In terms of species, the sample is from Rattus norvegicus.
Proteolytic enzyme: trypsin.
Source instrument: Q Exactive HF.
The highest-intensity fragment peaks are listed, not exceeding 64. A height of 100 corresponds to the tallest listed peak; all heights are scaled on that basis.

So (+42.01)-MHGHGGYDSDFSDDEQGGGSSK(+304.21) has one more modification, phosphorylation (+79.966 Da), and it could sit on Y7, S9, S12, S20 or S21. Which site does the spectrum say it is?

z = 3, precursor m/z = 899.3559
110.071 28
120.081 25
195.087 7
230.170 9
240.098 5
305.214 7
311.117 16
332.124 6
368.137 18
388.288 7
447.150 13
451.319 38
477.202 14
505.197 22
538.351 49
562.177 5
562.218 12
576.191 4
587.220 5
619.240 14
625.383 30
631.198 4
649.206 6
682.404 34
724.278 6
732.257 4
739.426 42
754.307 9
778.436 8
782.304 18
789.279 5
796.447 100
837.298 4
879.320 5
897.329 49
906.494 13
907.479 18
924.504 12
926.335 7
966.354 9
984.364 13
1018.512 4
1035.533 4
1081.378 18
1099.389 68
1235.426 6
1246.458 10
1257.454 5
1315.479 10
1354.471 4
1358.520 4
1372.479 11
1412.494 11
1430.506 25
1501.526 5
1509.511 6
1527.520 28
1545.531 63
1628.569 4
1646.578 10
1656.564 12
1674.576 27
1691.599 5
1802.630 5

Modification site S12, peptide (+42.01)-MHGHGGYDSDFS(+79.97)DDEQGGGSSK(+304.21). When tested against b9 at 984.364, b10 at 1099.389 and b11 at 1246.458, the placement at S12 holds and the placement at S9 does not. b7 at 782.304, b8 at 897.329 and b10 at 1099.389: consistent with S12, not with Y7. The signal assigned to y4 at 682.404, y5 at 739.426 and y6 at 796.447 is compatible with S12 and not with S20.

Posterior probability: 0.99
Marked peaks: 451.319 = y1, 538.351 = y2, 625.383 = y3, 682.404 = y4, 739.426 = y5, 796.447 = y6, 924.504 = y7, 311.117 = b2, 368.137 = b3, 505.197 = b4, 562.218 = b5, 619.240 = b6, 782.304 = b7, 897.329 = b8, 984.364 = b9, 1099.389 = b10, 1246.458 = b11, 778.436 = y6-H2O, 906.494 = y7-H2O, 907.479 = y7-NH3, 1035.533 = y8-H2O, 879.320 = b8-H2O, 966.354 = b9-H2O, 1081.378 = b10-H2O, 1315.479 = b12-H3PO4, 1430.506 = b13-H3PO4, 1545.531 = b14-H3PO4, 1674.576 = b15-H3PO4, 1802.630 = b16-H3PO4, 477.202 = a4, 754.307 = a7, 195.087 = internal HG, 110.071 = immonium H, 120.081 = immonium F, 305.214 = intact tag